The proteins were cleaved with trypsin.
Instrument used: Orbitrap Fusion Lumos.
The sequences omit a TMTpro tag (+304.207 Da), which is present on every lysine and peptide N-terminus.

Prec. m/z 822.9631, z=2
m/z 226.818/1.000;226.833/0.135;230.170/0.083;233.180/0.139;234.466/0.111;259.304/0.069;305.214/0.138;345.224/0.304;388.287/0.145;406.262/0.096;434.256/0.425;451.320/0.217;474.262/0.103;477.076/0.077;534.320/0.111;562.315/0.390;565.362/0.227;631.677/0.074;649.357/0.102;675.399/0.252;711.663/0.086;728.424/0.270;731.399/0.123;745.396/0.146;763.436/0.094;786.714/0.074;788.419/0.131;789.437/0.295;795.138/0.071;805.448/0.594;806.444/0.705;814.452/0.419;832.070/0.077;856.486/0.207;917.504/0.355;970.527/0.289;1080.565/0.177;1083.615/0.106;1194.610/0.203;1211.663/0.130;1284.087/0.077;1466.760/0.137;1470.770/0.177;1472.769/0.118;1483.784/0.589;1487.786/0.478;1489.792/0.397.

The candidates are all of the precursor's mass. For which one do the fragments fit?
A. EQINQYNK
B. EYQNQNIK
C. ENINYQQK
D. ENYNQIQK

The answer is A, EQINQYNK.

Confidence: 0.99
Assignments:
451.320: y1+
565.362: y2+
728.424: y3+
856.486: y4+
970.527: y5+
1083.615: y6+
1211.663: y7+
434.256: b1+
562.315: b2+
675.399: b3+
789.437: b4+
917.504: b5+
1080.565: b6+
1194.610: b7+
406.262: a1+
534.320: a2+
814.452: precursor-NH3++
305.214: tag ion